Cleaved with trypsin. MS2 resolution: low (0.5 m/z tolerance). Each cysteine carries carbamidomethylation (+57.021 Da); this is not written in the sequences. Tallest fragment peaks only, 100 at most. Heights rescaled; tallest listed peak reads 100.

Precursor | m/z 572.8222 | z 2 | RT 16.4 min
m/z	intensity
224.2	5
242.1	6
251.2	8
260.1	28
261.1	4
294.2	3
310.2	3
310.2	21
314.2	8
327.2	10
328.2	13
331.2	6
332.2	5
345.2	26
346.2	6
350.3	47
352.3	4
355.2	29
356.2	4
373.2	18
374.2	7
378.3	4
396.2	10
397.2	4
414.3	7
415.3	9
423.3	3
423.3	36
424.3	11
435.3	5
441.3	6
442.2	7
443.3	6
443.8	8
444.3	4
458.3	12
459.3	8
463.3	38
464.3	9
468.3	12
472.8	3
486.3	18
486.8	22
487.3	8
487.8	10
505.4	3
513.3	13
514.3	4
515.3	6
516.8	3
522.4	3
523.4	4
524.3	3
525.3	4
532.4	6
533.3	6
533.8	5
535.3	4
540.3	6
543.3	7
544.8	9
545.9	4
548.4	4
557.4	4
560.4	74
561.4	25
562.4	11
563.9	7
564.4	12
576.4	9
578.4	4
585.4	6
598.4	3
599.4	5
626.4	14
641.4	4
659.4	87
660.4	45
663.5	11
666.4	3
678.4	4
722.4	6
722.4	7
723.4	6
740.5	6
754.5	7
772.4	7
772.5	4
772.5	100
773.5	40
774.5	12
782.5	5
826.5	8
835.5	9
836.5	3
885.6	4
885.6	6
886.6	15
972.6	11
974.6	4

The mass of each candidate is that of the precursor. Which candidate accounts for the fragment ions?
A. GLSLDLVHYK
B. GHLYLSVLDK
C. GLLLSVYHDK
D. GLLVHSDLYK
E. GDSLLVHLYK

Answer E: GDSLLVHLYK. Match counts for b and y ions: 10 for A, 2 for B, 7 for C, 7 for D and 15 for E.

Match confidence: high
Ion assignments: b3-H2O+ (242.1), b3+ (260.1), y2+ (310.2), a4+ (345.2), b4-H2O+ (355.2), b4+ (373.2), b4+ isotope (374.2), y3+ (423.3), y3+ isotope (424.3), a5+ (458.3), b5-H2O+ (468.3), b5+ (486.3), y8++ (486.8), y4-NH3+ (543.3), a6+ (557.4), y4+ (560.4), y4+ isotope (561.4), b6+ (585.4), y5+ (659.4), y5+ isotope (660.4), b7+ (722.4), y6+ (772.5), y6+ isotope (773.5), b8+ (835.5), b8+ isotope (836.5), y7+ (885.6), y8+ (972.6)